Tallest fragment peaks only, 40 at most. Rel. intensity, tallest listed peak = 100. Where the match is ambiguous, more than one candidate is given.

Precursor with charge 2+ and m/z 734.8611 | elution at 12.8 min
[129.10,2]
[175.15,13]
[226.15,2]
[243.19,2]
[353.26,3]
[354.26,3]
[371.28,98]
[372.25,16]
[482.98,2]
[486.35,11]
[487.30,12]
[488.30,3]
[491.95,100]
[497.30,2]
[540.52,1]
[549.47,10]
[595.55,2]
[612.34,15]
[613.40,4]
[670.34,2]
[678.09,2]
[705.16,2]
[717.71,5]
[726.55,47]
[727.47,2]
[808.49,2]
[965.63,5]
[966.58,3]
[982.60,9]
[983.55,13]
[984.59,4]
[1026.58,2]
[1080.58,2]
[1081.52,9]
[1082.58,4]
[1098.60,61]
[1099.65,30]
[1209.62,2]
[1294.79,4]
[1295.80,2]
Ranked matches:
  NKEDPAGRDDPVR (99%)
Modified residues: none
Calculated mass: 1467.7066 Da
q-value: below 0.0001
Protein's organism: Toxoplasma gondii
Measured neutral mass: 1467.708 Da
Residues whose order the peaks leave open: P5-D9, P11-V12
Peak labels:
y1	175.15
b2-NH3	226.15
b2	243.19
y3-H2O	353.26
y3	371.28
b3	372.25
y9-H2O 2+	482.98
y4	486.35
b4	487.30
b4 iso1	488.30
y9 2+	491.95
y10 2+	549.47
y12 2+	678.09
y9	982.60
b9	983.55
b9 iso1	984.59
b10-NH3	1081.52
b10-NH3 iso1	1082.58
b10	1098.60
b10 iso1	1099.65
y11-NH3	1209.62
b12	1294.79
b12 iso1	1295.80

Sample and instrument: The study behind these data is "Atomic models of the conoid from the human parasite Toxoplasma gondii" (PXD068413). The sample was taken from Toxoplasma gondii. Digestion was done with trypsin. Data acquired on Orbitrap Eclipse. Low-resolution MS/MS; allow 0.5 m/z on fragment masses.